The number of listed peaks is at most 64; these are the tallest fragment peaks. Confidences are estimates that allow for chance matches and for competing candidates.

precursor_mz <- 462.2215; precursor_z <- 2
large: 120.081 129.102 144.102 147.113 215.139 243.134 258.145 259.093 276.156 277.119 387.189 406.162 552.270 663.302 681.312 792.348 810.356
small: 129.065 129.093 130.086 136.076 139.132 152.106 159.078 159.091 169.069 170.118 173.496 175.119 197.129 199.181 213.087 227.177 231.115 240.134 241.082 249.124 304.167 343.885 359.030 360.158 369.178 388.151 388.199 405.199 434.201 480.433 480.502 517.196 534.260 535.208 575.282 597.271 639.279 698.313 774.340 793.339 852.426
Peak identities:
- y1, 147.113
- y2, 276.156
- y3, 405.199
- y4, 552.270
- y5, 681.312
- y6, 810.356
- b2, 243.134
- y1-H2O, 129.102
- y1-NH3, 130.086
- y2-H2O, 258.145
- y3-H2O, 387.189
- y4-H2O, 534.260
- y5-H2O, 663.302
- y6-H2O, 792.348
- y6-NH3, 793.339
- a2, 215.139
- internal EE-H2O, 241.082
- internal EF-CO, 249.124
- internal EE, 259.093
- internal EF, 277.119
- internal EEF-H2O, 388.151
- internal EEF, 406.162
- internal EEFE, 535.208
- imm(F), 120.081
Candidate: LEEFEEK - 0.99
PTMs: none
Elemental formula: C41H62N8O16
Mass error: +0.1 ppm
Explained intensity: 75%
Cleavages seen: 6 of 6
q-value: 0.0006
Neutral mass: 922.428 Da

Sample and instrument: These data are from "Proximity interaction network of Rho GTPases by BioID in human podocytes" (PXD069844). The sample comes from Homo sapiens. Experimental condition: material: immortalized podocytes, streptavidin pulldown. Cleaved with trypsin. Data were collected on Orbitrap Fusion.